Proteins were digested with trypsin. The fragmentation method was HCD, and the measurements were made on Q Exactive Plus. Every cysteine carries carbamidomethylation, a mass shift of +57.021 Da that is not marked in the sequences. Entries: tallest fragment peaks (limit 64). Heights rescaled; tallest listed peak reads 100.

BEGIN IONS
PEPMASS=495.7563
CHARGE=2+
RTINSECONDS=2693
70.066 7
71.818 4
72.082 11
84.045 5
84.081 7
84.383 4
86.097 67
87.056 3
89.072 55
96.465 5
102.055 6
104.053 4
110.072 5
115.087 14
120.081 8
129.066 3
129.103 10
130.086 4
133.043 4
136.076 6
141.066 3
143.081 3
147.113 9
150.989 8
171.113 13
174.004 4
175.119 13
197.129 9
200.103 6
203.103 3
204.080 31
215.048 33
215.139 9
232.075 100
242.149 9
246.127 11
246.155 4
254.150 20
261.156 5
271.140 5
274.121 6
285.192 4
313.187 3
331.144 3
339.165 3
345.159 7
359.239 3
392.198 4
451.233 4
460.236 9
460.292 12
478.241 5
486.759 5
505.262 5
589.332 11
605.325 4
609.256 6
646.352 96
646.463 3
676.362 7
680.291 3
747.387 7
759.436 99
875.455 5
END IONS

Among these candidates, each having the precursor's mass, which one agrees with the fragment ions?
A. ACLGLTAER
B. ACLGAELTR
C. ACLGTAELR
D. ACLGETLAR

D, sequence ACLGETLAR. b and y ions matched in the spectrum: 7 for A, 7 for B, 7 for C and 10 for D.

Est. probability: 0.99
Assignments: 84.05 imm. E-H2O; 86.10 imm. L/I; 102.06 imm. E; 133.04 imm. C(cam); 171.11 internal LG; 175.12 y1; 197.13 internal TL-H2O; 204.08 a2; 215.14 internal TL; 232.08 b2; 246.13 internal CL-CO; 246.16 y2; 274.12 internal CL; 331.14 internal CLG; 345.16 b3; 359.24 y3; 451.23 y8-H2O^2; 460.24 y8^2; 460.29 y4; 589.33 y5; 646.35 y6; 759.44 y7